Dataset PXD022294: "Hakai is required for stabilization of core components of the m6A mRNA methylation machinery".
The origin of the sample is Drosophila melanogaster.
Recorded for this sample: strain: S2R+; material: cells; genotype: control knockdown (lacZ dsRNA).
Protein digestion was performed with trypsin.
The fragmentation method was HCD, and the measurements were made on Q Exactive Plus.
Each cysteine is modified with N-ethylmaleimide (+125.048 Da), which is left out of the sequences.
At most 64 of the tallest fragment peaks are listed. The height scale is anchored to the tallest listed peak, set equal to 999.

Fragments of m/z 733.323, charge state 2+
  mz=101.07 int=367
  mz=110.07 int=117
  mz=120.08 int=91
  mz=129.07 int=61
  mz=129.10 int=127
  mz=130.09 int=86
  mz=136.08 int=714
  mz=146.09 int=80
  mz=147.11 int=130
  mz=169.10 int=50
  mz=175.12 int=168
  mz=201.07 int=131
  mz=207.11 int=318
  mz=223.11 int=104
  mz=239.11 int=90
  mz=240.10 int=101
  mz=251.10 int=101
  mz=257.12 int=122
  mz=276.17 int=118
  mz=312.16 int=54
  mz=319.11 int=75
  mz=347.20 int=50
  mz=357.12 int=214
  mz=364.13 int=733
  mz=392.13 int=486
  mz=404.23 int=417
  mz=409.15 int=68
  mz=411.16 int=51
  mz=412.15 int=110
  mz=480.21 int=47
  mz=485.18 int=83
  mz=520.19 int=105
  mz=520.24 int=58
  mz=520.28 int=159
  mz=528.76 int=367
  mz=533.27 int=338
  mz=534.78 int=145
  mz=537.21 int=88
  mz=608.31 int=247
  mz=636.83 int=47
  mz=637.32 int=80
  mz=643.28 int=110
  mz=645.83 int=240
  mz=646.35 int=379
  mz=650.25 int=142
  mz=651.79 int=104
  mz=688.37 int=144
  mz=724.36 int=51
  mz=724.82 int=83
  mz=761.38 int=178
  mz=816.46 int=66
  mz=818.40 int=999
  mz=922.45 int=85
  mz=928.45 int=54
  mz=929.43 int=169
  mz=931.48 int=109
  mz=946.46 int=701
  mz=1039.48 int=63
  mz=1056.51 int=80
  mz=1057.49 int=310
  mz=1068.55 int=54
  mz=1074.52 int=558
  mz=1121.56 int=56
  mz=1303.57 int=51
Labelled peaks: [(175.12, "y1 +R"), (276.17, "y2 +T"), (347.20, "y3 +A"), (404.23, "y4 +G"), (533.27, "y5 +E"), (646.35, "y6 +I"), (761.38, "y7 +D"), (818.40, "y8 +G"), (946.46, "y9 +Q"), (1074.52, "y10 +Q"), (651.79, "y11 2+ +C"), (392.13, "b2 +YC"), (520.19, "b3 +Q"), (928.45, "y9-H2O"), (929.43, "y9-NH3"), (1056.51, "y10-H2O"), (1057.49, "y10-NH3"), (528.76, "y10-H2O 2+"), (643.28, "y11-NH3 2+"), (364.13, "a2"), (724.82, "prec-NH3 2+"), (129.07, "GA internal"), (257.12, "QQ internal"), (357.12, "CQ internal"), (485.18, "CQQ internal"), (101.07, "Imm-Q"), (136.08, "Imm-Y")]
Putative peptide: YCQQGDIEGATR
Match probability: 99%
Modifications: only the fixed ones
Chemical formula: C60H92N18O23S
Calculated mass: 1464.6303 Da
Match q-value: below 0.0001
Species: Drosophila melanogaster
Residues the ladder does not order: none